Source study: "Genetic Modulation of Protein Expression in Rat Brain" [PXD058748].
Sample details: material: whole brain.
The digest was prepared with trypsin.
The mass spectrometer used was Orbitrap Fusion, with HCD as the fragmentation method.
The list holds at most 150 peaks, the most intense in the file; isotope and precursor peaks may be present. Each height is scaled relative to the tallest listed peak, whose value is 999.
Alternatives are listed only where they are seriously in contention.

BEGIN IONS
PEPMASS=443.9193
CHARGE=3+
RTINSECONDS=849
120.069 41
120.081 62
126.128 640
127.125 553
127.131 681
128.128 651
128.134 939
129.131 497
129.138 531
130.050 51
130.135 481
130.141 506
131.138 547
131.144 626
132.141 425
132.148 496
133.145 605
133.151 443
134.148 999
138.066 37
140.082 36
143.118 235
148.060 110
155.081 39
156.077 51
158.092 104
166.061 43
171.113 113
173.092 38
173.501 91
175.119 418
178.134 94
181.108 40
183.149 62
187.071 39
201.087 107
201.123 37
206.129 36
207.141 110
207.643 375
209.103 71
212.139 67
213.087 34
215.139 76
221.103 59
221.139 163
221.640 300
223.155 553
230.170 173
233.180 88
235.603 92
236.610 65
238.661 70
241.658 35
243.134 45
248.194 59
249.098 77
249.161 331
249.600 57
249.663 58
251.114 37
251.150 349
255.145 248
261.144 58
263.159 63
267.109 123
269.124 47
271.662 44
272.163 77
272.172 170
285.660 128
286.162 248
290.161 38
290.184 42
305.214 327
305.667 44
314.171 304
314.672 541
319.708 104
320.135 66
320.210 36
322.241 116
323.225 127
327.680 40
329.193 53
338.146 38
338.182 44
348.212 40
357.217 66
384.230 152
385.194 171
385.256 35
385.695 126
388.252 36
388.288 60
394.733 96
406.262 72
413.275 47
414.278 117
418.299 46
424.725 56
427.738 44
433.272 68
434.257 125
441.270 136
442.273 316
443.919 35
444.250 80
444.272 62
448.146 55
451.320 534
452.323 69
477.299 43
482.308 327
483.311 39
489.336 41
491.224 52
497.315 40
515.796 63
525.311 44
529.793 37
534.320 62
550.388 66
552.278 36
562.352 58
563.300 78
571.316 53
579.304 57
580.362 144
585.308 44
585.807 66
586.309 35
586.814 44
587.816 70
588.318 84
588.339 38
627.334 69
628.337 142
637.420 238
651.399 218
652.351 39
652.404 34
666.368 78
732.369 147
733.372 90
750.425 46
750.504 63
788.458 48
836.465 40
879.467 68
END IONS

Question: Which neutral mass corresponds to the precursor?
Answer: It comes to 1328.736 Da, via (m/z − 1.00728) × 3.

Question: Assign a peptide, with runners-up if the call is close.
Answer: (+304.21)-EEERPLPR
Probability: 0.98

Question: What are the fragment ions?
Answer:
126.128 tag reporter
127.125 tag reporter
127.131 tag reporter
128.128 tag reporter
128.134 tag reporter
129.131 tag reporter
129.138 tag reporter
130.135 tag reporter
130.141 tag reporter
131.138 tag reporter
131.144 tag reporter
132.141 tag reporter
132.148 tag reporter
133.145 tag reporter
133.151 tag reporter
134.148 tag reporter
158.092 y1-NH3+
175.119 y1+
241.658 y4++
255.145 y2-NH3+
272.172 y2+
305.214 tag ion
319.708 y5++
320.210 y5++ 13C
384.230 y6++
385.256 y3+
406.262 a1+
424.725 b4++
434.257 b1+
443.919 parent+++
482.308 y4+
483.311 y4+ 13C
529.793 b6++
563.300 b2+
750.425 y6-NH3+
879.467 y7-NH3+